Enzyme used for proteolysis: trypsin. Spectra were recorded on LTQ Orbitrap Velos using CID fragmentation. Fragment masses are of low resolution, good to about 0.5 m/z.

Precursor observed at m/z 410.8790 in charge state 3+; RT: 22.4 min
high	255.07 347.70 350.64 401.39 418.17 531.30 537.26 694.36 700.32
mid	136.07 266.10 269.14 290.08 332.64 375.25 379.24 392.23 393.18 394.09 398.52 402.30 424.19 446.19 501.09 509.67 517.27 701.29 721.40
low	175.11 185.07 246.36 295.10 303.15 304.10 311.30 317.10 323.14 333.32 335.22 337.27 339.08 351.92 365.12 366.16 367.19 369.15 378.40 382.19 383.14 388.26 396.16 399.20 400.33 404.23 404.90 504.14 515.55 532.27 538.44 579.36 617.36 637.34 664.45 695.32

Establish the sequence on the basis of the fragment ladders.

Charge 3+ and m/z 410.8790 put the neutral mass of the precursor at 1229.615 Da.

y series, read from the C-terminus, beginning at water plus a proton (19.018):
y1 175.11: +156.09 = R
y2 290.08: +114.97 = D
y3 418.17: +128.09 = K/Q
y4 531.30: +113.13 = L/I
y5 694.36: +163.06 = Y
From the final y ion to the whole peptide (MH+): 536.26 = an unread stretch

b ions in order from the N-terminus, measured from a proton (1.007):
b 367.19: +366.18 = an unread stretch
b 424.19: +57.00 = G
b 537.26: +113.07 = L/I
b 700.32: +163.06 = Y

Putting the steps together: [gap 366.18]GLYL(K/Q)DR. This is not a full sequence. Read L as L or I.

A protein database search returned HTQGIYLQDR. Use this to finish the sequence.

The gap of 366.18 is HTQ, calculated 366.165.
Its calculated mass is 1229.615 Da, and the precursor gives 1229.615.

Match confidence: 99%
Annotated peaks: 175.11 is y1, 290.08 is y2, 418.17 is y3, 531.30 is y4, 266.10 is y4 2+, 694.36 is y5, 347.70 is y5 2+, 404.23 is y6 2+, 367.19 is b3, 424.19 is b4, 537.26 is b5, 269.14 is b5 2+, 700.32 is b6, 350.64 is b6 2+, 136.07 is immonium Y, 532.27 is y4 iso1, 538.44 is b5 iso1, 695.32 is y5 iso1, 701.29 is b6 iso1